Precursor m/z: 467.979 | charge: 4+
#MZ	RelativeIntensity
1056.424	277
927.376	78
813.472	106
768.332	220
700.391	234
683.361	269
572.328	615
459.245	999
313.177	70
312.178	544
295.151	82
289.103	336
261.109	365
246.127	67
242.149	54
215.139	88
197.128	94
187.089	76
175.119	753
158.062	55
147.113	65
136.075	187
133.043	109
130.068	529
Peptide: (+26)-MMLDHC(cam)LELQLFHR (probable, 85%)
PTMs: an acetaldehyde adduct on the N-terminus and carbamidomethylation on C6; Intensity explained: 86%; Bond coverage: 9 of 13; Source protein: Spectrin alpha chain, non-erythrocytic 1 (Sptan1, P16546); Protein positions: 1439-1452; Order not fixed by the main ion series: L3-L7
Interpreted peaks: y3 459.25, y1 175.12, y4 572.33, y2 312.18, a1 130.07, a2 261.11, b2 289.10, b8 1056.42, y5-NH3 683.36, y5 700.39, Imm-C(cam) 133.04, y6 813.47, y2-NH3 295.15, b7 927.38, b1 158.06, int(LQ) 242.15

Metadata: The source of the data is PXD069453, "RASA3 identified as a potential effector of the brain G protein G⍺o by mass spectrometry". Organism: Mus musculus. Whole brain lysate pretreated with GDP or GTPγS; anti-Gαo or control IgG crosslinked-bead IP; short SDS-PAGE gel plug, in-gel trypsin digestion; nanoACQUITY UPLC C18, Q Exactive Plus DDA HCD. Sample conditions: material: whole brain lysate immunoprecipitate; treatment: anti-Gαo IP, GTPγS; dose: 100 µM nucleotide; extract: gel plug in-gel tryptic digest. Proteins were proteolysed with trypsin. Measurements were performed with Q Exactive Plus as the instrument.